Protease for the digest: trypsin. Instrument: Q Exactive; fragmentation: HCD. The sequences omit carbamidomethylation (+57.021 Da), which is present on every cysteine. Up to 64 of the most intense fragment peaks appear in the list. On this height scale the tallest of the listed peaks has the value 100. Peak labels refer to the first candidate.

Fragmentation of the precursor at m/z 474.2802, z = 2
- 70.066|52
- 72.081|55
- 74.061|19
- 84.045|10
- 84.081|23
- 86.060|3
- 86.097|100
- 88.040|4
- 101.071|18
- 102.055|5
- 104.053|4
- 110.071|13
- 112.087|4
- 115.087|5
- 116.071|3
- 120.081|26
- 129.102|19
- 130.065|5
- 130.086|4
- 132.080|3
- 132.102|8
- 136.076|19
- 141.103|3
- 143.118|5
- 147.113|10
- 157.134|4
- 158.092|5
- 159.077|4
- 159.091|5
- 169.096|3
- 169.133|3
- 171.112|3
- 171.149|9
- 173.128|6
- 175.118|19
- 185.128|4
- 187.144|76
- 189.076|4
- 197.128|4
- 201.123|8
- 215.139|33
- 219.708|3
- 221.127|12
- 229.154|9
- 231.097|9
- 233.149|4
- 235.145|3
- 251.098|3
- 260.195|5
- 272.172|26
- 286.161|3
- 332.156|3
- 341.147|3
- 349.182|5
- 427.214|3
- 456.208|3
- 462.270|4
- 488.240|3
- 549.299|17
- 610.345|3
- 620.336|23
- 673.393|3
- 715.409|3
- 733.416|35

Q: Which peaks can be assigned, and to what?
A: {"175.118": "y1 +R", "349.182": "y3 +SS", "462.270": "y4 +L", "549.299": "y5 +S", "620.336": "y6 +A", "733.416": "y7 +L", "215.139": "b2 +TL", "158.092": "y1-NH3", "332.156": "y3-NH3", "715.409": "y7-H2O", "197.128": "b2-H2O", "74.061": "a1", "187.144": "a2", "157.134": "internal-LA-CO", "159.077": "internal-AS", "173.128": "internal-SL-CO", "185.128": "internal-LA", "201.123": "internal-SL", "86.097": "imm. L/I", "112.087": "imm. R-NH3"}

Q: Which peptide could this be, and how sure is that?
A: TLLASLSSR (confident, 99%)